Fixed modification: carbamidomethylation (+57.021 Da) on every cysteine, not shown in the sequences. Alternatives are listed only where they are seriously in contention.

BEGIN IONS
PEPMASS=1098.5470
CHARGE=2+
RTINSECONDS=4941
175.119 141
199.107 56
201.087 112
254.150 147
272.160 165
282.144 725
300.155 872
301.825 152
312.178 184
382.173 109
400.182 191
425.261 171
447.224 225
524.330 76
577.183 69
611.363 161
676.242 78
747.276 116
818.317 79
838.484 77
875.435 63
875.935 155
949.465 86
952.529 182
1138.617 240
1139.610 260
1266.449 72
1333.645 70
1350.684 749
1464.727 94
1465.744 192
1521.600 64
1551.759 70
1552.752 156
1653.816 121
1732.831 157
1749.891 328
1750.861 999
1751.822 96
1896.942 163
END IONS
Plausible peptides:
  [Acetyl]-ASVFPTSNPDWNNLSVIHR, probability 0.99
Mods: acetylation on the N-terminus
Molecular formula: C98H146N28O30
Mass error: +1.6 ppm
Matched intensity: 59%
Bond coverage: 14 of 18
Residues whose order the peaks leave open: A1-S2, P5-T6, P9-D10, N13-L14
Assigned peaks: 300.155 -> b3, 1350.684 -> y11, 282.144 -> b3-H2O, 1138.617 -> y9, 447.224 -> b4, 400.182 -> internal PTSN, 312.178 -> y2, 952.529 -> y8, 425.261 -> y3, 272.160 -> a3, 1896.942 -> y16, 611.363 -> y5, 1732.831 -> y15-NH3, 175.119 -> y1, 201.087 -> b2, 1464.727 -> y12, 838.484 -> y7, 524.330 -> y4, 1551.759 -> y13, 875.435 -> y15^2+, 199.107 -> internal PT

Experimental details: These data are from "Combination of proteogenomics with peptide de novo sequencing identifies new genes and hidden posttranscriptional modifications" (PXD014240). The sample analysed here came from Sordaria macrospora. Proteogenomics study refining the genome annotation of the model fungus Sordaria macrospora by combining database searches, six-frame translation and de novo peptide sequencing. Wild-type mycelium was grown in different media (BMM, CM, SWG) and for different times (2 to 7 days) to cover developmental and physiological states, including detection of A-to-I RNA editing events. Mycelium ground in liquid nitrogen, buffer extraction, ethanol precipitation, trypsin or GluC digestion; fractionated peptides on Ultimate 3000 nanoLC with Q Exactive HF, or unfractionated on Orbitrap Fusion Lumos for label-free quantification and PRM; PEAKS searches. The sample: strain: R19027 (wild type); genotype: wild type; genome: PRJNA391581; material: mycelium; time: 7 days; medium: BMM liquid medium; method: trypsin digestion, pH 8. Peptides were generated by digestion with trypsin.